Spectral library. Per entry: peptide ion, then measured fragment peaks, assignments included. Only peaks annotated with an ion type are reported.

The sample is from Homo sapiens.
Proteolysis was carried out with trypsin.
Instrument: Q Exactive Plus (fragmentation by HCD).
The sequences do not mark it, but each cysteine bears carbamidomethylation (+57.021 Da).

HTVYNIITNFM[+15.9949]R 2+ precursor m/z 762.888
110.071: 1000 <imm H>
239.113: 554 <b2>
136.076: 385 <imm Y>
1123.590: 296 <y9-CH4SO>
1222.654: 275 <y10-CH4SO>
120.081: 274 <imm F>
175.119: 258 <y1>
733.400: 186 <y6-CH4SO>
1323.709: 164 <y11-CH4SO>
960.521: 133 <y8-CH4SO>
338.182: 98 <b3>
620.315: 86 <y5-CH4SO>
1024.526: 86 <y8>
728.368: 85 <b6>
797.391: 84 <y6>
320.170: 81 <b3-H2O>
1169.570: 75 <y9-H2O>
1286.646: 67 <y10>
684.311: 66 <y5>
211.119: 64 <a2>
753.875: 60 <precursor-H2O²⁺>
1187.580: 60 <y9>
754.367: 54 <precursor-NH3²⁺>
Certainty: 99%

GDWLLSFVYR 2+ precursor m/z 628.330
159.091: 1000 <imm W>
784.434: 793 <y6>
671.350: 577 <y5>
136.076: 523 <imm Y>
175.119: 442 <y1>
120.081: 333 <imm F>
897.516: 255 <y7>
359.134: 247 <b3>
341.125: 201 <b3-H2O>
584.315: 119 <y4>
338.182: 81 <y2>
321.155: 74 <y2-NH3>
472.219: 66 <b4>
Certainty: 99%

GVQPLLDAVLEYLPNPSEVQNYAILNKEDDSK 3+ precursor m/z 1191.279
101.071: 1000 <imm Q>
129.102: 909 <a2>
1081.023: 892 <y19²⁺>
439.254: 677 <internal PLLD>
157.097: 660 <b2>
835.367: 533 <y7>
948.466: 498 <y8>
975.471: 463 <y17²⁺>
285.155: 454 <b3>
510.291: 438 <internal PLLDA>
609.358: 431 <internal PLLDAV>
211.143: 342 <internal PL>
1132.566: 312 <y10>
234.144: 286 <y2>
1949.922: 281 <y17>
183.149: 275 <internal PL-CO>
721.331: 268 <y6>
593.238: 258 <y5>
1137.559: 249 <y20²⁺>
212.102: 242 <internal PN>
324.226: 240 <internal PLL>
406.195: 233 <internal LEY>
1061.546: 220 <y9>
136.075: 216 <imm Y>
1295.623: 204 <y11>
1409.691: 201 <y12>
1537.737: 187 <y13>
893.508: 178 <b9>
608.374: 171 <b6>
464.201: 171 <y4>
1072.501: 169 <y19-NH3²⁺>
2144.014: 168 <y19-NH3>
243.132: 167 <internal LE>
1636.795: 148 <y14>
580.376: 144 <a6>
399.219: 140 <internal LDAV>
1006.581: 139 <b10>
776.431: 135 <b8-H2O>
1852.888: 133 <y16>
Certainty: 99%

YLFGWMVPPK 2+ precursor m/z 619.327
341.218: 1000 <y3>
136.076: 715 <imm Y>
249.159: 577 <a2>
120.081: 230 <imm F>
244.165: 213 <y2>
277.154: 131 <b2>
391.176: 107 <internal FGW>
814.427: 82 <y7>
159.091: 72 <imm W>
375.149: 68 <internal GWM>
147.113: 67 <y1>
244.108: 49 <internal GW>
440.287: 47 <y4>
522.216: 46 <internal FGWM>
169.133: 44 <internal VP-CO>
129.102: 44 <y1-H2O>
323.207: 43 <y3-H2O>
197.128: 38 <internal VP>
226.155: 36 <y2-H2O>
233.165: 31 <internal LF-CO>
757.407: 24 <y6>
130.086: 23 <y1-NH3>
474.215: 18 <internal GWMV>
195.113: 18 <internal PP>
571.331: 16 <y5>
205.097: 13 <internal FG>
1074.584: 12 <y9>
261.159: 12 <internal LF>
318.126: 12 <internal WM>
231.115: 12 <internal MV>
104.053: 10 <imm M>
Certainty: 99%